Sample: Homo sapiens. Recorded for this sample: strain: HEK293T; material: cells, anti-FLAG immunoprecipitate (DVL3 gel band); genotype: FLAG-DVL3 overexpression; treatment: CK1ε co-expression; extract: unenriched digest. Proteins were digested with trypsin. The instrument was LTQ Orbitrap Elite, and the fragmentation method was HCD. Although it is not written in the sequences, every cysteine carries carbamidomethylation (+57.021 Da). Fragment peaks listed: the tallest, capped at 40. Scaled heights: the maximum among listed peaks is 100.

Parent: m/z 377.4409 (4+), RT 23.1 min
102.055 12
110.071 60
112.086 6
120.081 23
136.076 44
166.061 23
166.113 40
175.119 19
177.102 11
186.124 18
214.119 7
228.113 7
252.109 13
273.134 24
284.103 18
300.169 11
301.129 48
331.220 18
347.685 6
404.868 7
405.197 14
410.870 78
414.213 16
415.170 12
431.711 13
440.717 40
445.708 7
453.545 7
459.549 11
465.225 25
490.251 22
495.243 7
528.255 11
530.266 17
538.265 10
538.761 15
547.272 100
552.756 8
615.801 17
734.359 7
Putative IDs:
1. LYHNVEGFTDRR [high, 99%]
Modified residues: none
Formula: C66H99N21O20
Calculated mass: 1505.7375 Da
Precursor error: -2.0 ppm
Intensity explained: 85%
Bonds covered: 8 of 11
Protein match: Segment polarity protein dishevelled homolog DVL-3 (DVL3, Q92997)
Taxon: Homo sapiens
Precursor neutral mass: 1505.734 Da
Peptide ends: one end was not made by the enzyme
Fragment annotation: y1+ at 175.119, y2+ at 331.220, y2++ at 166.113, y5++ at 347.685, y7++ at 440.717, y8++ at 490.251, y9++ at 547.272, y10++ at 615.801, y10+++ at 410.870, y11+++ at 465.225, b3+ at 414.213, b4+ at 528.255, y4-NH3+ at 530.266, y6-NH3+ at 734.359, y7-H2O++ at 431.711, y9-H2O++ at 538.265, y9-NH3++ at 538.761, int. NV-CO at 186.124, int. NV at 214.119, int. HN at 252.109, int. YH-CO at 273.134, int. YH at 301.129, int. YHN at 415.170, immonium E at 102.055, immonium H at 110.071, immonium R-NH3 at 112.086, immonium F at 120.081, immonium Y at 136.076